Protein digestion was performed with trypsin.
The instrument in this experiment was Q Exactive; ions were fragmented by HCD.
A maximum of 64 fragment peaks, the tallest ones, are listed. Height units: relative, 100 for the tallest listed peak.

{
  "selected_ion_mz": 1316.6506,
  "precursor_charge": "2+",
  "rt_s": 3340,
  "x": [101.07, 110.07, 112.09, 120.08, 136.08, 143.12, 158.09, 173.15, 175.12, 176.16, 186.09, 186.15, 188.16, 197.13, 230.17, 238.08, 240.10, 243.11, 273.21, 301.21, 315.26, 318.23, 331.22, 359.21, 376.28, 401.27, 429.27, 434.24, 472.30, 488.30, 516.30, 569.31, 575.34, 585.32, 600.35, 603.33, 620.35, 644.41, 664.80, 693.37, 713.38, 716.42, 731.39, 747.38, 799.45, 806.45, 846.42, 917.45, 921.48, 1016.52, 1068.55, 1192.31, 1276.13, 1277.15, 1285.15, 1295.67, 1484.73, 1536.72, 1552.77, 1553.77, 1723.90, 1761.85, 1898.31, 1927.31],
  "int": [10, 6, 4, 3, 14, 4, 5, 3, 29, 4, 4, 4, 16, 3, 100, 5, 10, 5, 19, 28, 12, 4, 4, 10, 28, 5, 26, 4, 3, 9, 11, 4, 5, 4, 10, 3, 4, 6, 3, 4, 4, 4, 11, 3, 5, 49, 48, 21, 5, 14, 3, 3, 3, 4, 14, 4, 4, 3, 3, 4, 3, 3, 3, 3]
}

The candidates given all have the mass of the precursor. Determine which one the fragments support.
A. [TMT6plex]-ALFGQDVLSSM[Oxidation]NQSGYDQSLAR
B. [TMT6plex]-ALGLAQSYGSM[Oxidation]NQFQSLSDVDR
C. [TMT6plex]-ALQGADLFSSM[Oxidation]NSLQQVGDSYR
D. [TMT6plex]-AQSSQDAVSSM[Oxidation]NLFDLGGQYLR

Select D ([TMT6plex]-AQSSQDAVSSM[Oxidation]NLFDLGGQYLR).

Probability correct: 99%
Peaks accounted for: 101.07 = imm(Q), 112.09 = imm(R-NH3), 120.08 = imm(F), 136.08 = imm(Y), 158.09 = y1-NH3, 175.12 = y1, 186.09 = int. GQ, 230.17 = cleaved tag, 243.11 = int. GGQ, 273.21 = a1, 301.21 = b1, 401.27 = a2, 429.27 = b2, 434.24 = y3-NH3, 488.30 = a3, 516.30 = b3, 575.34 = a4, 585.32 = b4-H2O, 603.33 = b4, 693.37 = y6, 713.38 = b5-H2O, 731.39 = b5, 806.45 = y7, 846.42 = b6, 917.45 = b7, 921.48 = y8, 1016.52 = b8, 1068.55 = y9, 1295.67 = y11, 1552.77 = y14-CH4SO, 1553.77 = y14-CH4SO isotope